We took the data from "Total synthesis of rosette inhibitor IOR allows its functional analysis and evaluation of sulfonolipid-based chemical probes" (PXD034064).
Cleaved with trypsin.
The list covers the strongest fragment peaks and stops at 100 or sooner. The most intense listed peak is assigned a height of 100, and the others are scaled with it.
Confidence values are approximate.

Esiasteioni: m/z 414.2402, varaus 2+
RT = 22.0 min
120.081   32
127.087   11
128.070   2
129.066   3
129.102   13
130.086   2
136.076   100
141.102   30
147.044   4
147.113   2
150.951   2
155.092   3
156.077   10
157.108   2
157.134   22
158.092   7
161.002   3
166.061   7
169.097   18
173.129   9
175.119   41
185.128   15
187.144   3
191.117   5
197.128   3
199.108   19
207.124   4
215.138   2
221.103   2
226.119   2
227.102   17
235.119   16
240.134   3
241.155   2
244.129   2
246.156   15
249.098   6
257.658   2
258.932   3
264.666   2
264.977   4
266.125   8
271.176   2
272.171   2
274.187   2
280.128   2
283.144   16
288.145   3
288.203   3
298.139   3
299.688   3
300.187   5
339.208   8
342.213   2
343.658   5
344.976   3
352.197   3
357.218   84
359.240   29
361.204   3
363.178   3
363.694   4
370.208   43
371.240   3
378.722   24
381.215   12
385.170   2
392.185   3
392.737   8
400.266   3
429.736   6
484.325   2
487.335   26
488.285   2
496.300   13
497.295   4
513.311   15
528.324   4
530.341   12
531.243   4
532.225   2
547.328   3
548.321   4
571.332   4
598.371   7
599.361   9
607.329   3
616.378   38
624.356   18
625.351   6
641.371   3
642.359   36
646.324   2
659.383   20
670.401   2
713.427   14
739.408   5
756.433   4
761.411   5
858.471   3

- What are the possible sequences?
  APEK[+43.0058]LAR
Estimated confidence: high

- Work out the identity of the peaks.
  141.102: a2, 157.108: y1-H2O, 158.092: y1-NH3, 169.097: b2, 175.119: y1, 226.119: b4-H2O++, 246.156: y2, 280.128: b3-H2O, 298.139: b3, 342.213: y3-NH3, 359.240: y3, 370.208: y6-NH3++, 378.722: y6++, 513.311: y4-NH3, 530.341: y4, 641.371: y5-H2O, 642.359: y5-NH3, 659.383: y5, 739.408: y6-NH3, 756.433: y6

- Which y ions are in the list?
  y1, y2, y3, y4, y5 and y6.